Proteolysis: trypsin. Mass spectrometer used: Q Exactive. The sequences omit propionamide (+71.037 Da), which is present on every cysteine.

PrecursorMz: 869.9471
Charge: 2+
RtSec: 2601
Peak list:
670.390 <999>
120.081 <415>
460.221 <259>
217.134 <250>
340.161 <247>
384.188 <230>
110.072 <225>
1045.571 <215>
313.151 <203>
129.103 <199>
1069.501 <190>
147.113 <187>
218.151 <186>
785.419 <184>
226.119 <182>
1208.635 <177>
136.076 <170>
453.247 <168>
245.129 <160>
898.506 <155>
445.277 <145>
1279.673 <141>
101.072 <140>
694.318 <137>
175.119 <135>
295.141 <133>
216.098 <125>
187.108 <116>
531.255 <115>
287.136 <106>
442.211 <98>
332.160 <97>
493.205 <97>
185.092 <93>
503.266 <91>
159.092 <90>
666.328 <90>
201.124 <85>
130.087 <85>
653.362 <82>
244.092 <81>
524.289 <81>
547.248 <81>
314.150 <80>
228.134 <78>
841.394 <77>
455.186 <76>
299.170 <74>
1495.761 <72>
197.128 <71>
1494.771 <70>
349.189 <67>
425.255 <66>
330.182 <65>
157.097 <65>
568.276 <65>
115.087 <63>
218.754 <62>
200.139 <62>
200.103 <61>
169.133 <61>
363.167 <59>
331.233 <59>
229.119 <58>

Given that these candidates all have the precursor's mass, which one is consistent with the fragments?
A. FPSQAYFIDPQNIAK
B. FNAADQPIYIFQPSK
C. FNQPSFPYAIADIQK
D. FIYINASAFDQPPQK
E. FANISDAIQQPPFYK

A, peptide FPSQAYFIDPQNIAK. Series b and y, matched ions: 18 for A, 1 for B, 1 for C, 1 for D and 1 for E.

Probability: 98%
Ions assigned: y6+ = 670.39; immonium F = 120.08; b4+ = 460.22; a2+ = 217.13; internal-PQN = 340.16; internal-PSQA = 384.19; y9+ = 1045.57; internal-PSQ = 313.15; y1-H2O+ = 129.10; b9+ = 1069.50; y1+ = 147.11; y2+ = 218.15; y7+ = 785.42; internal-PQ = 226.12; y10+ = 1208.64; immonium Y = 136.08; internal-PQNI = 453.25; b2+ = 245.13; y8+ = 898.51; y4+ = 445.28; y11+ = 1279.67; immonium Q = 101.07; b6+ = 694.32; internal-PSQ-H2O = 295.14; internal-SQ = 216.10; b5+ = 531.26; internal-SQA = 287.14; b4-H2O+ = 442.21; b3+ = 332.16; internal-PS = 185.09; a5+ = 503.27; a6+ = 666.33; y2-NH3+ = 201.12; y1-NH3+ = 130.09; y6-NH3+ = 653.36; b3-H2O+ = 314.15; internal-NI = 228.13; b7+ = 841.39; internal-NIA = 299.17; y13+ = 1494.77; internal-PS-CO = 157.10; y2-H2O+ = 200.14; internal-QA = 200.10; internal-QAY = 363.17; y3+ = 331.23; internal-ID = 229.12